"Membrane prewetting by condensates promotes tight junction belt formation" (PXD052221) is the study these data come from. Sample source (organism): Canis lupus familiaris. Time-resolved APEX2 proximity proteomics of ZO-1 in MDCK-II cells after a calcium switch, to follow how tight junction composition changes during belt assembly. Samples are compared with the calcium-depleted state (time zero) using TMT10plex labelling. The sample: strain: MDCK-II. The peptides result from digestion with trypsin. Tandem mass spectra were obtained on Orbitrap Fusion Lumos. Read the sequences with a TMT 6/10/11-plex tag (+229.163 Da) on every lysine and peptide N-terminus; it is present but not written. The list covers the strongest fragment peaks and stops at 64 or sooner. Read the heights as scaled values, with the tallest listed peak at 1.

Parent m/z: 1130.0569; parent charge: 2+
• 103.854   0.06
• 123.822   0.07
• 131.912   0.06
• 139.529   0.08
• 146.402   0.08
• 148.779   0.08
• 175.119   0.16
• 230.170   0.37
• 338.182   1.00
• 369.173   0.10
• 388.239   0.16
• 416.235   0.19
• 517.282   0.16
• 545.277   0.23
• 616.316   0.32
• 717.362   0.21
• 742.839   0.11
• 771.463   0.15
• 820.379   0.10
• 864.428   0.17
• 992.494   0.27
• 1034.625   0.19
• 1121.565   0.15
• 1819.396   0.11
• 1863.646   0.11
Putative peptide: GEEATFQISGLQTNTDYR [highly likely, 90%]
Theoretical neutral mass: 2258.1018 Da
Precursor mass error: -1.1 ppm
Taxon: Canis lupus
Measured neutral mass: 2258.099 Da
Peaks accounted for: 175.12 -> y1; 338.18 -> y2; 416.24 -> b2; 545.28 -> b3; 616.32 -> b4; 717.36 -> b5; 864.43 -> b6; 992.49 -> b7; 388.24 -> a2; 517.28 -> a3; 230.17 -> cleaved tag